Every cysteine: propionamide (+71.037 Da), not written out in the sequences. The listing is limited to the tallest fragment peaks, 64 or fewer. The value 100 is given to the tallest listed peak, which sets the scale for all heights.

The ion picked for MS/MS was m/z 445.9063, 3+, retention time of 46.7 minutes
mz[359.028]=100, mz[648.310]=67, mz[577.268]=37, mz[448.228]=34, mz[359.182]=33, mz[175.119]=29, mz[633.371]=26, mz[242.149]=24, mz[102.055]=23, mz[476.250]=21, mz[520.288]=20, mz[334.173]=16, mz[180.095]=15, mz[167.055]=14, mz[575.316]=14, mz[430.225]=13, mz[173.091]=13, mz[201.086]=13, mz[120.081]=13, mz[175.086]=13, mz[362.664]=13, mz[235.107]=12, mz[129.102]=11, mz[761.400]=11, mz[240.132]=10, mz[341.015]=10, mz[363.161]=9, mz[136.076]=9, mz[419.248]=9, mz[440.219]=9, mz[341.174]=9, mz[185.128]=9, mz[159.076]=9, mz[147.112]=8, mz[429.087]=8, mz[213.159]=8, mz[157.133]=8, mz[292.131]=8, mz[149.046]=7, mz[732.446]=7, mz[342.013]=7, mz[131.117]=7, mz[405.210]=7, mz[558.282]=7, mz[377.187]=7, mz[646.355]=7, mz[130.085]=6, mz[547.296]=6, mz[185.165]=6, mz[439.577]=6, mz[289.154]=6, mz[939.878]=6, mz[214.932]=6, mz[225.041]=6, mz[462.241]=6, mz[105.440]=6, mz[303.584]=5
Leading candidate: LQYAVIAEAW[+15.9949]R - 90%
Molecular formula: C62H94N16O17 | Calculated mass: 1334.6983 Da | Error: -0.9 ppm | Share of listed intensity explained: 41% | Cleavages seen: 9 of 10 | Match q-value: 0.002 | Protein match: Lambda-crystallin homolog (CRYL1, Q8SPX7) | Position in protein: 201-211
Explained peaks: {"E immonium": 102.06, "Y immonium": 136.08, "y1": 175.12, "b2": 242.15, "internal YAV": 334.17, "y2-18": 359.18, "y2": 377.19, "b3": 405.21, "y3": 448.23, "b4": 476.25, "b5-17": 558.28, "b5": 575.32, "y4": 577.27, "y5": 648.31, "y6": 761.40}

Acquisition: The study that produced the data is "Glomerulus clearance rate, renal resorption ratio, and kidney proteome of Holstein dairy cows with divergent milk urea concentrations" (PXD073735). The sample was obtained from Bos taurus. Sample conditions: strain: German Holstein; material: kidney cortex and medulla; medium: total mixed ration, 15% crude protein. Proteins were digested with trypsin. What were the spectra measured on? Q Exactive HF.